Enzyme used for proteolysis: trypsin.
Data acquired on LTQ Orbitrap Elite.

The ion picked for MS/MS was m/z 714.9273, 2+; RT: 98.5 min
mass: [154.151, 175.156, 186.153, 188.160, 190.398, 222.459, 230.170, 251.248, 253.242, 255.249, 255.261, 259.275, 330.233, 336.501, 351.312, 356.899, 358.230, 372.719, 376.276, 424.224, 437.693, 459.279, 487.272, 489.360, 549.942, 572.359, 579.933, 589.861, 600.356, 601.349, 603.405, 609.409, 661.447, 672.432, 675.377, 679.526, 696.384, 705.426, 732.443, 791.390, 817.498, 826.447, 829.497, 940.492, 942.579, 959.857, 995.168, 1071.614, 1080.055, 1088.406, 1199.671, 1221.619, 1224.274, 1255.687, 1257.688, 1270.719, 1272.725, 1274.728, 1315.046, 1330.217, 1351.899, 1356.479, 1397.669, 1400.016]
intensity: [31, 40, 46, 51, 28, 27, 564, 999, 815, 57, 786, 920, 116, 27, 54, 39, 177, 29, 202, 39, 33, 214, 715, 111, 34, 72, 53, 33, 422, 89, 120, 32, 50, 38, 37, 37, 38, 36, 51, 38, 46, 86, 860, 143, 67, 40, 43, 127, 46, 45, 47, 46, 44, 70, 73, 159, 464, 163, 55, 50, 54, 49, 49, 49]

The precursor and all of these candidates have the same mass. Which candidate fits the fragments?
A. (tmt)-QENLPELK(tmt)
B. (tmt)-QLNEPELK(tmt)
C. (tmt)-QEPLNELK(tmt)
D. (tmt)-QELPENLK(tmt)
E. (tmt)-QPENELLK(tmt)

Answer: D
The b and y ions that match come to 7 for A, 5 for B, 8 for C, 12 for D and 5 for E.

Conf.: 99%
What each peak is: 829.497 y5, 487.272 b2, 230.170 tag ion, 600.356 b3, 459.279 a2, 376.276 y1, 358.230 b1, 940.492 b6, 1071.614 y7, 603.405 y3, 330.233 a1, 489.360 y2, 826.447 b5, 572.359 a3, 942.579 y6, 732.443 y4